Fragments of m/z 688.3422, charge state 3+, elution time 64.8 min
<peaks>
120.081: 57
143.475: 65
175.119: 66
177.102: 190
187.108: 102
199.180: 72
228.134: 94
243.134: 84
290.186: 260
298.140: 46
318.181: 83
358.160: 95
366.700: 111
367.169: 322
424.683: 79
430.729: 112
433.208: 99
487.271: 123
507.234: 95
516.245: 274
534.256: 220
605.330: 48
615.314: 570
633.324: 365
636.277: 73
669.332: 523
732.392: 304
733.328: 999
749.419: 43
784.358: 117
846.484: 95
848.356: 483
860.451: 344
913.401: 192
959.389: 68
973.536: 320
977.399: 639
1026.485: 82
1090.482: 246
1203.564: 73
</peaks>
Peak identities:
  175.119 y1+ +R
  507.234 y4+ +NM[+15.9949]A
  636.277 y5+ +E
  733.328 y6+ +P
  367.169 y6++
  848.356 y7+ +D
  424.683 y7++
  977.399 y8+ +E
  1090.482 y9+ +L
  1203.564 y10+ +L
  318.181 b2+ +[+57.0215]-FL
  433.208 b3+ +D
  534.256 b4+ +T
  633.324 b5+ +V
  732.392 b6+ +V
  860.451 b7+ +Q
  973.536 b8+ +L
  669.332 y6-CH4SO+
  358.160 y6-H2O++
  784.358 y7-CH4SO+
  913.401 y8-CH4SO+
  959.389 y8-H2O+
  1026.485 y9-CH4SO+
  516.245 b4-H2O+
  615.314 b5-H2O+
  177.102 a1+
  290.186 a2+
  605.330 a5+
  228.134 internal VQ
  243.134 internal LE
  120.081 imm. F
Peptide matches:
#1 [+57.0215]-FLDTVVQLLEDPENM[+15.9949]AR | 65%
Precursor neutral mass: 2062.005 Da

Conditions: Origin (species): Caenorhabditis elegans. Recorded for this sample: treatment: BS3 cross-linking; dose: 0.5 mM BS3; extract: in-gel trypsin digest of cross-linked bands. Enzyme: trypsin. Measured on Orbitrap Ascend.